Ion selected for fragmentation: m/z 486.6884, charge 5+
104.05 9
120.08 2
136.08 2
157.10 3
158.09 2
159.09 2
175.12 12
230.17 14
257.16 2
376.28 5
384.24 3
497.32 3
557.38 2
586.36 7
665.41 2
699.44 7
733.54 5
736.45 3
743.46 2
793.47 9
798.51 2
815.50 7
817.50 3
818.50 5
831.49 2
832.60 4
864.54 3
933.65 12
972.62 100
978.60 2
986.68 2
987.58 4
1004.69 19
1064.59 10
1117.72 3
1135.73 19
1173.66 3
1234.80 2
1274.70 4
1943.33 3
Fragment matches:
* 1135.73 = y6
* 1004.69 = y5
* 230.17 = whole tag
* 933.65 = y4
* 1064.59 = b11
* 104.05 = M immonium
* 793.47 = b8
* 376.28 = y1
* 733.54 = y2
* 832.60 = y3
* 1117.72 = y6-H2O
* 384.24 = b3
* 736.45 = b7
* 497.32 = b4
* 986.68 = y5-H2O
* 665.41 = b6
* 1234.80 = y7
Match: LNRLPAAGVGDMVMATVK(tmt)K(tmt), very strong
PTMs: a TMT 6/10/11-plex tag on K18 and a TMT 6/10/11-plex tag on K19
Chemical formula: C101[13C]8H191N27[15N]2O28S2
Theoretical neutral mass: 2428.4064 Da
Share of listed intensity explained: 41%
Backbone bonds with an ion: 13 of 18
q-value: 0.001

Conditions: The sample analysed here came from Homo sapiens. Recorded for this sample: strain: iPSC line with NKX2-1 GFP and SFTPC tdTomato reporters; material: iPSC-derived alveolar epithelial type 2 cells; genotype: doxycycline-inducible KRAS G12D in AAVS1; extract: whole proteome; tmt mix: doxycycline vs vehicle. Cleaved with trypsin. Instrument | Q Exactive HF-X. Fragment m/z values are singly charged equivalents where a charge could be assigned, and as recorded otherwise.